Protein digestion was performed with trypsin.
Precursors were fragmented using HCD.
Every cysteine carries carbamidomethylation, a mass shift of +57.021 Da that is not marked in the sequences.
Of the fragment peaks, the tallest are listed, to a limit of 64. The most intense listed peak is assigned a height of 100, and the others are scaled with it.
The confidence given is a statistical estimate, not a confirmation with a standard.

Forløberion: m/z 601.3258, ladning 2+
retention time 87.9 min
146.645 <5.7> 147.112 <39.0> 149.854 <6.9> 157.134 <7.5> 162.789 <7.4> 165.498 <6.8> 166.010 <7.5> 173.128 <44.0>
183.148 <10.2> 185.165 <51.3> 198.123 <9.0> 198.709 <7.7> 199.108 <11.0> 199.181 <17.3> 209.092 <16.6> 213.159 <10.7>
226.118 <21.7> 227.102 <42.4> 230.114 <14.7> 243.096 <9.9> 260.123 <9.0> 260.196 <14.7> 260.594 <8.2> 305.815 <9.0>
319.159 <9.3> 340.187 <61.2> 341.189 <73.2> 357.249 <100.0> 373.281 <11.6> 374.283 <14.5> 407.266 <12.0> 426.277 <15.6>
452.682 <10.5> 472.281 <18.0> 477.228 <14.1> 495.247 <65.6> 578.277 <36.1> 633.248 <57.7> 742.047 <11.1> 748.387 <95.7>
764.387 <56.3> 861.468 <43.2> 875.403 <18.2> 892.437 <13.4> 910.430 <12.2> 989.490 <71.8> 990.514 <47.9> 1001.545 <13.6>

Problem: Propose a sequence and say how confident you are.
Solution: LVPQYEDPLK
Confidence: 0.99

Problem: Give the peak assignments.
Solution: 147.112 -> y1 | 260.196 -> y2 | 357.249 -> y3 | 472.281 -> y4 | 764.387 -> y6 | 892.437 -> y7 | 989.490 -> y8 | 495.247 -> y8++ | 213.159 -> b2 | 875.403 -> y7-NH3 | 185.165 -> a2 | 633.248 -> internal PQYED

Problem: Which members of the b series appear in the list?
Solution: b2.

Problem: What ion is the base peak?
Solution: m/z 357.249 is due to y3, that is, the last 3 residues (PLK), charge 1+.